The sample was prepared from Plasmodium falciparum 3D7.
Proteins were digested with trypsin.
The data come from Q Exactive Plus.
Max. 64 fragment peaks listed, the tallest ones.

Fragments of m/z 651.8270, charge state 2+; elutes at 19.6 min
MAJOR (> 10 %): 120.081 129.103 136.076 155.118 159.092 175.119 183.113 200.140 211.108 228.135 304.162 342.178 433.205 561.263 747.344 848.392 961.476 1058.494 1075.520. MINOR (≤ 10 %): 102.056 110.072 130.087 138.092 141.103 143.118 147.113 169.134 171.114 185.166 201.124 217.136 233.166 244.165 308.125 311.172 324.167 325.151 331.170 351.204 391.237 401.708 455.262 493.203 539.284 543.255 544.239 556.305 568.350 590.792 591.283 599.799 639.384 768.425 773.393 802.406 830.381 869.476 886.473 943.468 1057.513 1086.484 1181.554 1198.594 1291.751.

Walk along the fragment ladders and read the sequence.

The neutral mass is 1301.639 Da for the 2+ precursor at m/z 651.8270.

From the C-terminus, the y series, with water plus one proton (19.018) as its origin:
y1 175.119: +156.101 = R
y2 304.162: +129.043 = E
y3 433.205: +129.043 = E
y4 561.263: +128.058 = Q
y5 747.344: +186.081 = W
y6 848.392: +101.048 = T
y7 961.476: +113.084 = L/I
y8 1075.520: +114.044 = N
MH+ - last y ion: 227.13 = a gap that may be A + R, or L/I + N, or Q + V (this step gives no order)

Starting from a proton (1.007), the b series reads from the N-terminus:
b2 228.135: +227.128 = a gap that may be A + R, or L/I + N, or Q + V (this step gives no order)
b3 342.178: +114.043 = N
b4 455.262: +113.084 = L/I
b5 556.305: +101.043 = T

What the steps support is [gap 227.128]NLTWQEER; they leave the rest open. Mass does not tell L from I, so L stands for either.

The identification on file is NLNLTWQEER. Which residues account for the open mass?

The gap of 227.128 is NL, calculated 227.127.
Its calculated mass is 1301.636 Da, and the precursor gives 1301.639.

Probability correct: 99%
Peaks accounted for: 102.056 imm(E); 159.092 imm(W); 175.119 y1; 200.140 a2; 211.108 b2-NH3; 228.135 b2; 304.162 y2; 324.167 b3-H2O; 325.151 b3-NH3; 342.178 b3; 433.205 y3; 455.262 b4; 539.284 b5-NH3; 543.255 y4-H2O; 544.239 y4-NH3; 556.305 b5; 561.263 y4; 747.344 y5; 830.381 y6-H2O; 848.392 y6; 943.468 y7-H2O; 961.476 y7; 1057.513 y8-H2O; 1058.494 y8-NH3; 1075.520 y8
Probably co-isolated: VAPEEHPVLLTEAPLNPK (3+), giving 147.113 y1; 171.114 b2; 244.165 y2; 568.350 y5; 639.384 y6; 768.425 y7; 869.476 y8